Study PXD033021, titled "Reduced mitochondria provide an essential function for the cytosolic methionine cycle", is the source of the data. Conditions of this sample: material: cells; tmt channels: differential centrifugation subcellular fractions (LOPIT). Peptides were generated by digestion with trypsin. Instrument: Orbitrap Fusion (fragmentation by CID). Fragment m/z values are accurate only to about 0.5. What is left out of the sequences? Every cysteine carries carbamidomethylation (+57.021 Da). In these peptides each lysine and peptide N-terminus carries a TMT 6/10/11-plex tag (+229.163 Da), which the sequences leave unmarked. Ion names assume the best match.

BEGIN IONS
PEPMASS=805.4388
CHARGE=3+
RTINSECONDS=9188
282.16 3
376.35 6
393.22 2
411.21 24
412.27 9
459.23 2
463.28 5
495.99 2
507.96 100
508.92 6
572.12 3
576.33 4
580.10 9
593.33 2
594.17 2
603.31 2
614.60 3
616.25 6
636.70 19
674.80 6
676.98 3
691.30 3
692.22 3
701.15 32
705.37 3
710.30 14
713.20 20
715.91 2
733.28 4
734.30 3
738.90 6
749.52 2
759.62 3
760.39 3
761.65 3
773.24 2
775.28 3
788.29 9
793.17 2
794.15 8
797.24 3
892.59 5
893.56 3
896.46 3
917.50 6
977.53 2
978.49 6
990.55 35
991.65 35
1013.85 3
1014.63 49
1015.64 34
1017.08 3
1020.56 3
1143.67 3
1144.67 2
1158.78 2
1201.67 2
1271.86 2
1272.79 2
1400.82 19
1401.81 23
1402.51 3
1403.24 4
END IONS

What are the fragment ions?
{"y1": 376.35, "y2": 463.28, "y3": 576.33, "y5++": 411.21, "y6": 917.50, "y7": 1014.63, "y7++": 507.96, "y8": 1143.67, "y11++": 713.20, "b6": 990.55, "b8": 1158.78, "b8++": 580.10, "b9": 1271.86, "b9++": 636.70, "b10": 1400.82, "b10++": 701.15, "b11++": 749.52, "y7 M+1": 1015.64, "y8 M+1": 1144.67}

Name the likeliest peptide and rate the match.
ELFNAWPALEPPEDLSK - 99%

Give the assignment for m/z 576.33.
The ion y3 gives the peak at m/z 576.33; it corresponds to the last 3 residues (LSK), charge 1+.

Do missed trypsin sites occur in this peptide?
None.

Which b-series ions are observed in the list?
b6, b8, b9, b10 and b11.

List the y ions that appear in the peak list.
y1, y2, y3, y5, y6, y7, y8 and y11.